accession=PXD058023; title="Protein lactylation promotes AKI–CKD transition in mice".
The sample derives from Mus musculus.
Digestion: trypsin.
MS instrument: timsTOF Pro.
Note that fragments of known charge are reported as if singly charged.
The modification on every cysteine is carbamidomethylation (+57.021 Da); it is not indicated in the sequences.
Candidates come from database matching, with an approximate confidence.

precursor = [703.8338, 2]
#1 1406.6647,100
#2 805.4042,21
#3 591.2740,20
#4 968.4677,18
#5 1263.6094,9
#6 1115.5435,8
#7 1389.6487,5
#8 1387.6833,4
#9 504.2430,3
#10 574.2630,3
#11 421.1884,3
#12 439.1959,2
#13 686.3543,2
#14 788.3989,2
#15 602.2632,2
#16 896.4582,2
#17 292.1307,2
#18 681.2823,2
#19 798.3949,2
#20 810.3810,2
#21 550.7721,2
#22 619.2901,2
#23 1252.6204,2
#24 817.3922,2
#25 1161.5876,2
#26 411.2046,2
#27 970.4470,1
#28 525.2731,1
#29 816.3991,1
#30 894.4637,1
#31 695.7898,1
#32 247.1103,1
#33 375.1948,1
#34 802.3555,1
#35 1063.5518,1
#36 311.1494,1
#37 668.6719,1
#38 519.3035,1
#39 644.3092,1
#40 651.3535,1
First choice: SGFFYK(hib)SAEER (0.90)
Mass error: +1.2 ppm
Intensity explained: 78%
Source protein: T-complex protein 1 subunit zeta (Cct6a, P80317)
Measured neutral mass: 1405.653 Da
Order not fixed by the main ion series: S1-F3, A8-R11
Assignments: b(3) at 292.1307, a(4) at 411.2046, b(4)-H2O at 421.1884, b(4) at 439.1959, y(4) at 504.2430, int FYK(hib) at 525.2731, y(5) at 591.2740, b(5) at 602.2632, a(6) at 788.3989, b(6)-H2O at 798.3949, y(6) at 805.4042, b(6) at 816.3991, y(7) at 968.4677, y(8) at 1115.5435, prec at 1406.6647